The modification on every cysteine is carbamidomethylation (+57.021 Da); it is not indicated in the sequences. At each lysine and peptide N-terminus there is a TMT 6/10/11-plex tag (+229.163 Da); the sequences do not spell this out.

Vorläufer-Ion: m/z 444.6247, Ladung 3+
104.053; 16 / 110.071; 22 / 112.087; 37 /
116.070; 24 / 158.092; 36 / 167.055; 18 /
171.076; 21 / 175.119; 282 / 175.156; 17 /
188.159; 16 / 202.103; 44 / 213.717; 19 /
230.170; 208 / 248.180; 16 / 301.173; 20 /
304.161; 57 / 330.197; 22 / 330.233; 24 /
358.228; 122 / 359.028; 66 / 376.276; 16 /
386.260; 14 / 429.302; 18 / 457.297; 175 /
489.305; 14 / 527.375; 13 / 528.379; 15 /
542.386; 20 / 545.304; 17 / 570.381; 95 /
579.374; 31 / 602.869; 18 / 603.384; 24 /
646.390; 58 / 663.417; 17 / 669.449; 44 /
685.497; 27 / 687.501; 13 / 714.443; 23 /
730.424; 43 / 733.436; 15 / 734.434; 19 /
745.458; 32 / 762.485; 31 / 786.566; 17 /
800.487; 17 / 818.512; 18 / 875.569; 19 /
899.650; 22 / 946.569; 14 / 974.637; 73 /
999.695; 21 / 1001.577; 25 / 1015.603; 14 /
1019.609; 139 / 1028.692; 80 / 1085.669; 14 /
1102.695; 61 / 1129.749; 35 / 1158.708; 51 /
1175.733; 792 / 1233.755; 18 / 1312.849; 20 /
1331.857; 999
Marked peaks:
- y(1), 175.119
- y(3), 663.417
- y(4), 762.485
- y(5), 875.569
- y(6), 974.637
- b(1), 358.228
- b(2), 457.297
- b(3), 570.381
- b(4), 669.449
- b(5), 800.487
- b(6)^2, 579.374
- y(1)-17, 158.092
- y(3)-17, 646.390
- y(4)-17, 745.458
- a(1), 330.233
- a(2), 429.302
- a(3), 542.386
- precursor, 1331.857
- Imm-M, 104.053
- Imm-R-17, 112.087
- tag ion, 230.170
Best hit: QVIVMKR [99%]
Formula: C54[13C]8H112N14[15N]2O13S; Theoretical neutral mass: 1330.8525 Da; Precursor error: -0.1 ppm; Bonds covered: 6 of 6; Protein match: NAD(P) transhydrogenase, mitochondrial (NNT, Q13423); Residues the ladder does not order: none

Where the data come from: Organism(s): Homo sapiens. Proteins were subjected to digestion with trypsin. Instrument for these spectra: Q Exactive HF-X. Fragment m/z values are singly charged equivalents where a charge could be assigned, and as recorded otherwise.